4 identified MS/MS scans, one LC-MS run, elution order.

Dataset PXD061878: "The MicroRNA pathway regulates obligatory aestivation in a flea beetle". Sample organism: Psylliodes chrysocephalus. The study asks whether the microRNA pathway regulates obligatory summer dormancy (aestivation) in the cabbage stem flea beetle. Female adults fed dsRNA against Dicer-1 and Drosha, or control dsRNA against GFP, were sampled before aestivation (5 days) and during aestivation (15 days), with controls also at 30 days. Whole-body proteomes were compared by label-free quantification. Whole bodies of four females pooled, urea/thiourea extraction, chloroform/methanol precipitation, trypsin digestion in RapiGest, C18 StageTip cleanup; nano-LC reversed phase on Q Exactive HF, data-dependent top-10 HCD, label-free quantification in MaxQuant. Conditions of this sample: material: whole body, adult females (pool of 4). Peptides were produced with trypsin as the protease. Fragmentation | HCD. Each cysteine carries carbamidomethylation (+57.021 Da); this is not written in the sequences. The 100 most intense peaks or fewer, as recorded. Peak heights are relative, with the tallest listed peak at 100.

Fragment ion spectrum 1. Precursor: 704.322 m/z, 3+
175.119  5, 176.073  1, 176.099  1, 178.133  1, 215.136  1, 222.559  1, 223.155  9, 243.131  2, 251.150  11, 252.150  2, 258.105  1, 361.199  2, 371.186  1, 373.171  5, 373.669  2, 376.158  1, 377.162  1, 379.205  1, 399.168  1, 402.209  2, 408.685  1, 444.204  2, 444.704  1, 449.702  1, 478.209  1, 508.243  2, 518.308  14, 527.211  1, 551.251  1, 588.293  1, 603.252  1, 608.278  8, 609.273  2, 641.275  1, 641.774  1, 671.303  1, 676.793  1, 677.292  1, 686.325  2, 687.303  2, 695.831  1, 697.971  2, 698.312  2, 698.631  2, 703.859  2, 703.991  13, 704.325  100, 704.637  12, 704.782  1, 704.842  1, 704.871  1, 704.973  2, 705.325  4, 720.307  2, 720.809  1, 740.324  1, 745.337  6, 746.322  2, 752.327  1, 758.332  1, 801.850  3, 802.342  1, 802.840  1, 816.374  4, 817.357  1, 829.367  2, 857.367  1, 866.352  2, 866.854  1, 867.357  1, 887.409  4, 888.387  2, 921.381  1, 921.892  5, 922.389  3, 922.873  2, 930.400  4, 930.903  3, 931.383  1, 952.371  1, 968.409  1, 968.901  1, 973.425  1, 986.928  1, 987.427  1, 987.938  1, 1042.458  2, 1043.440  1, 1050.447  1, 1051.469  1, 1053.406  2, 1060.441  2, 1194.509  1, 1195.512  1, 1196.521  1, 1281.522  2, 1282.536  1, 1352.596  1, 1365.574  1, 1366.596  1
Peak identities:
m/z 175.119: y1
m/z 551.251: y4
m/z 608.278: y5
m/z 745.337: y6
m/z 373.171: y6^2
m/z 816.374: y7
m/z 408.685: y7^2
m/z 887.409: y8
m/z 444.204: y8^2
m/z 1050.447: y9
m/z 1194.509: y11
m/z 1281.522: y12
m/z 641.275: y12^2
m/z 1352.596: y13
m/z 676.793: y13^2
m/z 720.307: y14^2
m/z 801.850: y15^2
m/z 866.352: y16^2
m/z 930.400: y17^2
m/z 986.928: y18^2
m/z 251.150: b2
m/z 379.205: b3
m/z 508.243: b4
m/z 671.303: b5
m/z 758.332: b6
m/z 829.367: b7
m/z 973.425: b9
m/z 1060.441: b10
m/z 1365.574: b13
m/z 968.409: b18^2
m/z 857.367: y16-H2O^2
m/z 921.381: y17-H2O^2
m/z 921.892: y17-NH3^2
m/z 361.199: b3-H2O
m/z 740.324: b6-H2O
m/z 449.702: b8-H2O^2
m/z 478.209: b9-H2O^2
m/z 1042.458: b10-H2O
m/z 1043.440: b10-NH3
m/z 603.252: b11-H2O^2
m/z 223.155: a2
m/z 697.971: prec-H2O^3
m/z 698.312: prec-NH3^3
m/z 258.105: QE internal
m/z 371.186: LQE internal
m/z 252.150: b2 iso1
m/z 444.704: y8^2 iso1
m/z 641.774: y12^2 iso1
m/z 677.292: y13^2 iso1
m/z 720.809: y14^2 iso1
m/z 866.854: y16^2 iso1
m/z 867.357: y16^2 iso2
m/z 922.389: y17-NH3^2 iso1
m/z 930.903: y17^2 iso1
m/z 987.427: y18^2 iso1
m/z 1195.512: y11 iso1
m/z 1196.521: y11 iso2
m/z 1282.536: y12 iso1
Ranked matches: {"HLQEYSASGSYAAHGNFDR selected as M+1": "firm"}
Modifications: none; Chemical formula: C91H128N28O31; From protein: Uncharacterized protein (PSYICH_LOCUS3281, A0A9P0CEZ3)

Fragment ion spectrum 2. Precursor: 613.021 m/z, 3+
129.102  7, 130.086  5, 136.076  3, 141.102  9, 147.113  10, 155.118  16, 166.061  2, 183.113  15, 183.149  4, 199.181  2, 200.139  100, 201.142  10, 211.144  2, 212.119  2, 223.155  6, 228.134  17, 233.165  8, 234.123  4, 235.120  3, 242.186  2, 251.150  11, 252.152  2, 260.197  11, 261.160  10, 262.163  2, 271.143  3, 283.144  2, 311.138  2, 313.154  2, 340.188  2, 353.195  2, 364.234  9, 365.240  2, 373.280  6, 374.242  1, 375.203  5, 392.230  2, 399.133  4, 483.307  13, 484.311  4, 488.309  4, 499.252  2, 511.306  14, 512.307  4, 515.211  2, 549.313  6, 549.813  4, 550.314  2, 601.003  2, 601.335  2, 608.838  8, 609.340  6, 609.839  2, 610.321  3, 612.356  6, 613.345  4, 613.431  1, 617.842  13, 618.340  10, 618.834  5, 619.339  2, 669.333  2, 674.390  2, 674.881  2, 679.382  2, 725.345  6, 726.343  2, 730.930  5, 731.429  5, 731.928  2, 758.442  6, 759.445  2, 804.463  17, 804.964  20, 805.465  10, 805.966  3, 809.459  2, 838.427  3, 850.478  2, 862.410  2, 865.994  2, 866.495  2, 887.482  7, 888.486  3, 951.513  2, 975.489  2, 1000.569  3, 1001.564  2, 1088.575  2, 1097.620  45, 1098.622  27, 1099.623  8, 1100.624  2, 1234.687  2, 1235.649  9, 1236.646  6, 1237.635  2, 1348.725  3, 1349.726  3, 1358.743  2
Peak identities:
m/z 147.113: y1
m/z 260.197: y2
m/z 373.280: y3
m/z 488.309: y4
m/z 758.442: y7
m/z 887.482: y8
m/z 1000.569: y9
m/z 1097.620: y10
m/z 549.313: y10^2
m/z 1234.687: y11
m/z 617.842: y11^2
m/z 674.390: y12^2
m/z 730.930: y13^2
m/z 804.463: y14^2
m/z 228.134: b2
m/z 375.203: b3
m/z 129.102: y1-H2O
m/z 130.086: y1-NH3
m/z 242.186: y2-H2O
m/z 608.838: y11-H2O^2
m/z 200.139: a2
m/z 612.356: prec^3
m/z 183.149: PI-CO internal
m/z 211.144: PI internal
m/z 223.155: LH-CO internal
m/z 233.165: IF-CO internal
m/z 235.120: HP internal
m/z 251.150: LH internal
m/z 261.160: IF internal
m/z 340.188: PIE internal
m/z 364.234: LLH internal
m/z 374.242: IFL internal
m/z 511.306: FLLH internal
m/z 610.321: PIEGNV internal
m/z 201.142: a2 iso1
m/z 252.152: LH internal iso1
m/z 262.163: IF internal iso1
m/z 365.240: LLH internal iso1
m/z 512.307: FLLH internal iso1
m/z 549.813: y10^2 iso1
m/z 550.314: y10^2 iso2
m/z 609.340: y11-H2O^2 iso1
m/z 609.839: y11-H2O^2 iso2
m/z 618.340: y11^2 iso1
m/z 731.429: y13^2 iso1
m/z 731.928: y13^2 iso2
m/z 759.445: y7 iso1
m/z 804.964: y14^2 iso1
m/z 805.465: y14^2 iso2
m/z 805.966: y14^2 iso3
m/z 888.486: y8 iso1
m/z 1001.564: y9 iso1
m/z 1098.622: y10 iso1
m/z 1099.623: y10 iso2
m/z 1100.624: y10 iso3
Ranked matches: {"NIFLLHPIEGNVDILK selected as M+2": "firm"}
Modifications: none; Chemical formula: C86H139N21O23; From protein: Fatty acid synthase (PSYICH_LOCUS3221, A0A9P0G9W7)

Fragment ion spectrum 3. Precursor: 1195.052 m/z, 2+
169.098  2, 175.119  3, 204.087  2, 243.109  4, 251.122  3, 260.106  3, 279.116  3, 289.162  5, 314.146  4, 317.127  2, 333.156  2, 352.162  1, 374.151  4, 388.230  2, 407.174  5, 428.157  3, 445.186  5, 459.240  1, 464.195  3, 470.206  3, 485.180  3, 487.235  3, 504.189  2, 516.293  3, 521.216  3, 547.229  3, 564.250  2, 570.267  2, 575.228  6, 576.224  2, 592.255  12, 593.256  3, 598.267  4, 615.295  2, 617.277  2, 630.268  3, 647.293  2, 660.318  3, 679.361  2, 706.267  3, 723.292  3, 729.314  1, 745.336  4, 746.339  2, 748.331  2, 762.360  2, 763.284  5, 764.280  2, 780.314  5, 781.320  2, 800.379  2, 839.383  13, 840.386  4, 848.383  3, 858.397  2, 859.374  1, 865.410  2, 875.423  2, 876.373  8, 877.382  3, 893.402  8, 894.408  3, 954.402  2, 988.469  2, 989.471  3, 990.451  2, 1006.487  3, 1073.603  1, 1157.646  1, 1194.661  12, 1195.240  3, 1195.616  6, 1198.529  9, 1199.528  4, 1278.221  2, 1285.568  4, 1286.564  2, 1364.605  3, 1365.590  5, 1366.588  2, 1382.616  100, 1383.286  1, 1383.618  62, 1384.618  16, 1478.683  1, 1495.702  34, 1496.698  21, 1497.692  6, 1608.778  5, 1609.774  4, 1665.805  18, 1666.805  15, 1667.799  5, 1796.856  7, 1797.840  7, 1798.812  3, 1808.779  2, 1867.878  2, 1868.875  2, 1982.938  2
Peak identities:
m/z 175.119: y1
m/z 289.162: y2
m/z 388.230: y3
m/z 516.293: y4
m/z 839.383: y6
m/z 954.402: y7
m/z 1198.529: y9
m/z 1285.568: y10
m/z 1382.616: y11
m/z 1495.702: y12
m/z 1608.778: y13
m/z 1665.805: y14
m/z 1796.856: y15
m/z 1867.878: y16
m/z 279.116: b2
m/z 407.174: b3
m/z 521.216: b4
m/z 592.255: b5
m/z 723.292: b6
m/z 780.314: b7
m/z 893.402: b8
m/z 1006.487: b9
m/z 1364.605: y11-H2O
m/z 1365.590: y11-NH3
m/z 1478.683: y12-NH3
m/z 504.189: b4-NH3
m/z 575.228: b5-NH3
m/z 706.267: b6-NH3
m/z 763.284: b7-NH3
m/z 876.373: b8-NH3
m/z 988.469: b9-H2O
m/z 251.122: a2
m/z 865.410: a8
m/z 243.109: QN internal
m/z 260.106: MQ internal
m/z 314.146: QNA internal
m/z 317.127: NAM internal
m/z 374.151: MQN internal
m/z 445.186: MQNA internal
m/z 593.256: b5 iso1
m/z 781.320: b7 iso1
m/z 840.386: y6 iso1
m/z 877.382: b8-NH3 iso1
m/z 894.408: b8 iso1
m/z 989.471: b9-H2O iso1
m/z 1199.528: y9 iso1
m/z 1286.564: y10 iso1
m/z 1366.588: y11-NH3 iso1
m/z 1383.618: y11 iso1
m/z 1384.618: y11 iso2
m/z 1496.698: y12 iso1
m/z 1497.692: y12 iso2
m/z 1609.774: y13 iso1
m/z 1666.805: y14 iso1
m/z 1667.799: y14 iso2
m/z 1868.875: y16 iso1
Ranked matches: {"FMQNAMGIIPSPFDCYQVNR selected as M+1": "firm"}
Modifications: only the fixed ones; Chemical formula: C105H158N28O30S3; From protein: cystathionine gamma-lyase (PSYICH_LOCUS1397, A0A9P0CIG1)

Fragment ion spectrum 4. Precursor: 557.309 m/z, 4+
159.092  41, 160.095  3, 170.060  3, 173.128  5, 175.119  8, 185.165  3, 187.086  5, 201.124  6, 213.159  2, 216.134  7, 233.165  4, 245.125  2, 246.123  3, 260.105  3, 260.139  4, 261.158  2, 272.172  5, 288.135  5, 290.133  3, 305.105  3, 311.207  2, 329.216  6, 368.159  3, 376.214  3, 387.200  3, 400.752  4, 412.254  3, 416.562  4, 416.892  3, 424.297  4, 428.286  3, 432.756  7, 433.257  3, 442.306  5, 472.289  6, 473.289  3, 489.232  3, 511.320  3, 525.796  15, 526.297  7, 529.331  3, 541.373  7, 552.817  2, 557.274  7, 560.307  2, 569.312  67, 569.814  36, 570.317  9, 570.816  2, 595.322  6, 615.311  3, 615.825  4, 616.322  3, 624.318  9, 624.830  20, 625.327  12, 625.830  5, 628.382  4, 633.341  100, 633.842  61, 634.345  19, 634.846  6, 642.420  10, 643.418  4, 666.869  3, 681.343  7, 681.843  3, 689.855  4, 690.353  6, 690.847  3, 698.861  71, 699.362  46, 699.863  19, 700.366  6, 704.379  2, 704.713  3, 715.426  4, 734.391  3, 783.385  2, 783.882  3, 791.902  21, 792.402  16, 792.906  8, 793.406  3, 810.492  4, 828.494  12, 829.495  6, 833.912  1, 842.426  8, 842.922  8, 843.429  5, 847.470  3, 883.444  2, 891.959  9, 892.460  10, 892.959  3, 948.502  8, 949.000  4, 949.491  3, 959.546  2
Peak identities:
m/z 175.119: y1
m/z 595.322: y5
m/z 376.214: y6^2
m/z 432.756: y7^2
m/z 525.796: y8^2
m/z 569.312: y9^2
m/z 633.341: y10^2
m/z 698.861: y11^2
m/z 791.902: y12^2
m/z 842.426: y13^2
m/z 891.959: y14^2
m/z 948.502: y15^2
m/z 704.379: y17^3
m/z 201.124: b2
m/z 329.216: b3
m/z 442.306: b4
m/z 541.373: b5
m/z 642.420: b6
m/z 828.494: b7
m/z 959.546: b8
m/z 245.125: y2-NH3
m/z 734.391: y6-NH3
m/z 560.307: y9-H2O^2
m/z 624.830: y10-NH3^2
m/z 689.855: y11-H2O^2
m/z 690.353: y11-NH3^2
m/z 783.385: y12-NH3^2
m/z 833.912: y13-NH3^2
m/z 883.444: y14-NH3^2
m/z 311.207: b3-H2O
m/z 810.492: b7-H2O
m/z 173.128: a2
m/z 185.165: IV-CO internal
m/z 213.159: IV internal
m/z 216.134: SK internal
m/z 260.105: MQ internal
m/z 260.139: TW-CO internal
m/z 288.135: TW internal
m/z 387.200: VTW internal
m/z 428.286: SKIV internal
m/z 159.092: imm W
m/z 160.095: imm W iso1
m/z 433.257: y7^2 iso1
m/z 526.297: y8^2 iso1
m/z 569.814: y9^2 iso1
m/z 570.317: y9^2 iso2
m/z 570.816: y9^2 iso3
m/z 625.327: y10-NH3^2 iso1
m/z 625.830: y10-NH3^2 iso2
m/z 633.842: y10^2 iso1
m/z 634.345: y10^2 iso2
m/z 634.846: y10^2 iso3
m/z 643.418: b6 iso1
m/z 699.362: y11^2 iso1
m/z 699.863: y11^2 iso2
m/z 700.366: y11^2 iso3
m/z 704.713: y17^3 iso1
m/z 783.882: y12-NH3^2 iso1
m/z 792.402: y12^2 iso1
m/z 792.906: y12^2 iso2
m/z 793.406: y12^2 iso3
m/z 829.495: b7 iso1
m/z 842.922: y13^2 iso1
m/z 843.429: y13^2 iso2
m/z 892.460: y14^2 iso1
m/z 892.959: y14^2 iso2
m/z 949.000: y15^2 iso1
Ranked matches: {"LSKIVTWMQSWIRGYLSR selected as M+2": "firm"}
Modifications: none; Chemical formula: C103H162N28O25S; From protein: Myosin heavy chain, muscle (PSYICH_LOCUS1747, A0A9P0CBR1)